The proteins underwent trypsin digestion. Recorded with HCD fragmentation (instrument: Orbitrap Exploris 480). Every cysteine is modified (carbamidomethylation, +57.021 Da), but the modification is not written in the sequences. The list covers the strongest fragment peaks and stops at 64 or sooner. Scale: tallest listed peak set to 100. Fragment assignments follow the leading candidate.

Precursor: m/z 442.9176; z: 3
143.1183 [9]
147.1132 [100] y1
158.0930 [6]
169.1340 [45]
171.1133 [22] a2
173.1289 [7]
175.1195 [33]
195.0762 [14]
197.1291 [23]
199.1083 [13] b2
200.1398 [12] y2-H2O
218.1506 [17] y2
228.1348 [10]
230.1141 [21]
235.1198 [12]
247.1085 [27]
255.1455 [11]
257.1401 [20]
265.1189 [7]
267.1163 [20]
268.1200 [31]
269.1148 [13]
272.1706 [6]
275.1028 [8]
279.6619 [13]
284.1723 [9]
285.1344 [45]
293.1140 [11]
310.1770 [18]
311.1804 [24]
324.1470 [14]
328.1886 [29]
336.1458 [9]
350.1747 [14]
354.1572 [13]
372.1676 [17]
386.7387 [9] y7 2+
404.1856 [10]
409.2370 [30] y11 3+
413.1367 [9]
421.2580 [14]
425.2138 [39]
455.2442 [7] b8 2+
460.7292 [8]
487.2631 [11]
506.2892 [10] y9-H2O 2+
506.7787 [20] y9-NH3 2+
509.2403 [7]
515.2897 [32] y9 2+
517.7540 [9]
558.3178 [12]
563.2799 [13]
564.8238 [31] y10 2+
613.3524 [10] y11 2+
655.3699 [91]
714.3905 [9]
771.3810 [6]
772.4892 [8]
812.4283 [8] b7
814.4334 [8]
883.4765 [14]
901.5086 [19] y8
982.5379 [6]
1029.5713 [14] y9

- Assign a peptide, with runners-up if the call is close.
  1) TPVQETRPTVAK [0.99]